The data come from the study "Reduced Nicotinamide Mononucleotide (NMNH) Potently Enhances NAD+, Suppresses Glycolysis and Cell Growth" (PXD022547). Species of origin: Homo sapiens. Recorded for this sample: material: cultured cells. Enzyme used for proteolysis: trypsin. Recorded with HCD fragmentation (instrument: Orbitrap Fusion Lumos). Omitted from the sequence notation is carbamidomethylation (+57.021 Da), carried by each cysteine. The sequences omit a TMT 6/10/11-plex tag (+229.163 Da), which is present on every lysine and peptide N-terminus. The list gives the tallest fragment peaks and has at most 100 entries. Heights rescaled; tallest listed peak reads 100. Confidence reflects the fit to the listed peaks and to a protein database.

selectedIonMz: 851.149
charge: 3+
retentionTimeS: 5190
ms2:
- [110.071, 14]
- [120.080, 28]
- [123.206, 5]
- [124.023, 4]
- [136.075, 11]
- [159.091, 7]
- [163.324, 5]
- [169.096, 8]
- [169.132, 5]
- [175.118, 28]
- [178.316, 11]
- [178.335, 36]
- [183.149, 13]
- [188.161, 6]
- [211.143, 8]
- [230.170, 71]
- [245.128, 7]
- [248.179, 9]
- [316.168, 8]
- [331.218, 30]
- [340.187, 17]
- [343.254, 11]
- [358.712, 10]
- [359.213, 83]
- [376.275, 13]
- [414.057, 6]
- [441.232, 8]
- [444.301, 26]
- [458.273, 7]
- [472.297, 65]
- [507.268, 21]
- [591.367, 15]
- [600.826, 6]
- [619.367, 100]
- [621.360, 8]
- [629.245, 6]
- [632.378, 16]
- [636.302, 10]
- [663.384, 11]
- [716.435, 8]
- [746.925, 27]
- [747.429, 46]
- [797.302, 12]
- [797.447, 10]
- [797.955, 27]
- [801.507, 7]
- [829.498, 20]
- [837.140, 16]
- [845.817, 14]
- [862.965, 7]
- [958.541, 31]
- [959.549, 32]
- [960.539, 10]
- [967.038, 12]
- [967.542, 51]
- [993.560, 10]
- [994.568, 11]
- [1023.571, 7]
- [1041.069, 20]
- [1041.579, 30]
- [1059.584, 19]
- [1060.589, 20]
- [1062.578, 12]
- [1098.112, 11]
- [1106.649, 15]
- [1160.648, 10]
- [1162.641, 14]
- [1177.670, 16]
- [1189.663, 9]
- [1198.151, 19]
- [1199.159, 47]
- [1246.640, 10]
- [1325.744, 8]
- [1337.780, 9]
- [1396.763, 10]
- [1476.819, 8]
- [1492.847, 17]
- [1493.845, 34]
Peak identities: y1 at 175.118; y4 at 507.268; y5 at 636.302; y6 at 993.560; y7 at 1106.649; y8 at 1177.670; y11 at 1492.847; y11++ at 746.925; y12++ at 797.447; y15++ at 967.038; b1 at 359.213; b2 at 472.297; b3 at 619.367; b5 at 829.498; b6 at 958.541; b7 at 1059.584; y8-NH3 at 1160.648; b7-H2O at 1041.579; a1 at 331.218; a2 at 444.301; a3 at 591.367; a5 at 801.507; internal PA at 169.096; internal PL-CO at 183.149; internal PL at 211.143; internal FP at 245.128; internal PLE at 340.187; internal PLET at 441.232; immonium F at 120.080; cleaved tag at 230.170; y11++ iso1 at 747.429; b6 iso1 at 959.549; y6 iso1 at 994.568; b7 iso1 at 1060.589
Proposed peptides:
- EIFPLETPAFAIKEQGFR (confidence 99%)
Mods: only the fixed ones | Chemical formula: C115[13C]8H189N25[15N]2O31 | Calculated mass: 2550.4252 Da | Explained intensity: 60% | Cleavages seen: 12 of 17 | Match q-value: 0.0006 | Precursor neutral mass: 2550.425 Da | Cleavage: one end was not made by the enzyme | Stretches of unproven order: P4-L5, P8-F10, Q15-F17